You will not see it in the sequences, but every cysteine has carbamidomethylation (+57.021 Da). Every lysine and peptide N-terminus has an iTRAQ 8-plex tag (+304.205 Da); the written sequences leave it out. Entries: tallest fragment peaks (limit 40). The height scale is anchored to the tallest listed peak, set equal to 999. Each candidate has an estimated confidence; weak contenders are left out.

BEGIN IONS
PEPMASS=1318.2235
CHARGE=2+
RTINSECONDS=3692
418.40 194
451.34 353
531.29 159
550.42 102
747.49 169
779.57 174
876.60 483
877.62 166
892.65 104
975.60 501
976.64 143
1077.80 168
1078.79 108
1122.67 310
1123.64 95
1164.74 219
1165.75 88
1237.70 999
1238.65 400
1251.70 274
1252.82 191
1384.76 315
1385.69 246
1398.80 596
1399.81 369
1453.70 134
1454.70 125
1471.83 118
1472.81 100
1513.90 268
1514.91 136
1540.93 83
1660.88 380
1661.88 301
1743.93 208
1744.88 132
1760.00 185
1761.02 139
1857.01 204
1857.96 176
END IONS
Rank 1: LLSEEVFDFSSGQITQVK - 99%
PTMs: only the fixed ones
Chemical formula: C105[13C]14H191N27[15N]2O37
Monoisotopic mass: 2634.4366 Da
Explained intensity: 100%
Source protein: Exportin-1 (Xpo1, Q80U96)
Position in protein: 173-190
Measured neutral mass: 2634.432 Da
Order taken from the database: S3-E4, G12-Q13, T15-Q16
Annotation:
451.34	y1
550.42	y2
779.57	y4
892.65	y5
1077.80	y7
1164.74	y8
1251.70	y9
1398.80	y10
1513.90	y11
1660.88	y12
1760.00	y13
418.40	b1
531.29	b2
747.49	b4
876.60	b5
975.60	b6
1122.67	b7
1237.70	b8
1384.76	b9
1471.83	b10
1743.93	b13
1857.01	b14
1453.70	b10-H2O
1540.93	b11-H2O
877.62	b5 iso1
976.64	b6 iso1
1078.79	y7 iso1
1123.64	b7 iso1
1165.75	y8 iso1
1238.65	b8 iso1
1252.82	y9 iso1
1385.69	b9 iso1
1399.81	y10 iso1
1454.70	b10-H2O iso1
1472.81	b10 iso1
1514.91	y11 iso1
1661.88	y12 iso1
1744.88	b13 iso1
1761.02	y13 iso1
1857.96	b14 iso1

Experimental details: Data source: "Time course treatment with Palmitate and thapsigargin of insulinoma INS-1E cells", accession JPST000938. The sample analysed here came from Rattus rattus. Sample details: material: INS-1E insulinoma cells; strain: INS-1E. The protease used was trypsin. Spectra were recorded on LTQ Orbitrap Velos using CID fragmentation. The fragment scans are low resolution (about ±0.5 m/z).